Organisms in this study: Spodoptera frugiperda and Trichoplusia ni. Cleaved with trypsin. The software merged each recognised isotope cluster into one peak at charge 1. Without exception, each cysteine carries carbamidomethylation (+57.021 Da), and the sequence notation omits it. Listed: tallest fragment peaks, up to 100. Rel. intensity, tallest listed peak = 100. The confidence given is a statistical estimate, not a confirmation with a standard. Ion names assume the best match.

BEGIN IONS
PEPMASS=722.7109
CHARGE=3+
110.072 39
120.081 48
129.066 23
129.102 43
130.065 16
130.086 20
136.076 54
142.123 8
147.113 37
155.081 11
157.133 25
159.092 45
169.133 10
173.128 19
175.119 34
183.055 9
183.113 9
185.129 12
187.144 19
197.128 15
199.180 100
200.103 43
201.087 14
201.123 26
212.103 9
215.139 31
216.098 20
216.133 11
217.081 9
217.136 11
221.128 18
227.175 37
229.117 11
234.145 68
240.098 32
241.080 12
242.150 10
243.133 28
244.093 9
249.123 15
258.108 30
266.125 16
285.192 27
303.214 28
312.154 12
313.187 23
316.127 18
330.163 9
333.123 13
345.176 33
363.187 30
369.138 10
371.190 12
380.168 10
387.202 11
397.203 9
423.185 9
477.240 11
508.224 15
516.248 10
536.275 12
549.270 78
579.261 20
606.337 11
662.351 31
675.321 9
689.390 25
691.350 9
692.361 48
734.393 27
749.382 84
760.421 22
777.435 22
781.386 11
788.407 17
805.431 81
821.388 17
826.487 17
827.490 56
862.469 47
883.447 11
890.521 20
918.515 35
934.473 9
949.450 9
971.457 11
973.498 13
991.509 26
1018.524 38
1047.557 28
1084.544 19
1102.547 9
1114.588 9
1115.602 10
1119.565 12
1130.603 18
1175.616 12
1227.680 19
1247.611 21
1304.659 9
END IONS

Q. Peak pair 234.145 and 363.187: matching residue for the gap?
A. It works out to 129.042, which fits glutamate (E) (residue mass 129.043).

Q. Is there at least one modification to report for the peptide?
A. No, nothing to report.

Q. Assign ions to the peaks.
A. 199.18 [a_2] | 749.38 [y_6] | 805.43 [b_7] | 549.27 [y_4] | 234.15 [y_2] | 862.47 [y_7] | 159.09 [W immonium] | 129.10 [y_1-H2O] | 200.10 [internal QA] | 110.07 [H immonium] | 147.11 [y_1] | 227.18 [b_2] | 918.52 [b_8] | 345.18 [y_3-H2O] | 240.10 [internal EQ-H2O] | 215.14 [internal LE-CO] | 662.35 [y_5] | 363.19 [y_3] | 258.11 [internal EQ] | 1047.56 [b_9] | 243.13 [internal LE] | 734.39 [b_6] | 991.51 [y_8] | 201.12 [internal LS] | 157.13 [internal AL-CO] | 313.19 [internal QAL] | 777.44 [a_7] | 890.52 [a_8] | 130.09 [y_1-NH3] | 173.13 [internal LS-CO] | 316.13 [internal WE] | 788.41 [b_7-NH3] | 266.13 [internal QH] | 508.22 [internal NQHQ] | 973.50 [y_8-H2O] | 185.13 [internal AL] | 1119.57 [y_9] | 371.19 [internal LEQ] | 1175.62 [b_10] | 312.15 [internal ELS-H2O] | 216.13 [y_2-H2O] | 387.20 [internal SLW] | 606.34 [b_5] | 516.25 [internal SLWE] | 380.17 [internal NQH] | 217.08 [internal ES] | 183.11 [internal LS-H2O] | 330.16 [internal ELS] | 1102.55 [y_9-NH3] | 1304.66 [b_11]

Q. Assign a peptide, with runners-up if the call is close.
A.
  LLNQHQALEQELSLWESK (0.99)

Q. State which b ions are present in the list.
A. b2, b5, b6, b7, b8, b9, b10 and b11.

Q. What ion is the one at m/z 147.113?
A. m/z 147.113 represents y_1, namely the last residue (K), charge 1+.

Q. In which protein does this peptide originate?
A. Spectrin beta chain, non-erythrocytic 1 (LOC118278469, A0A9R0E5Y1, Spodoptera frugiperda), residues 1575 to 1592.

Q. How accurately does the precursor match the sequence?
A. A theoretical m/z of 722.7112 puts the error at -0.4 ppm.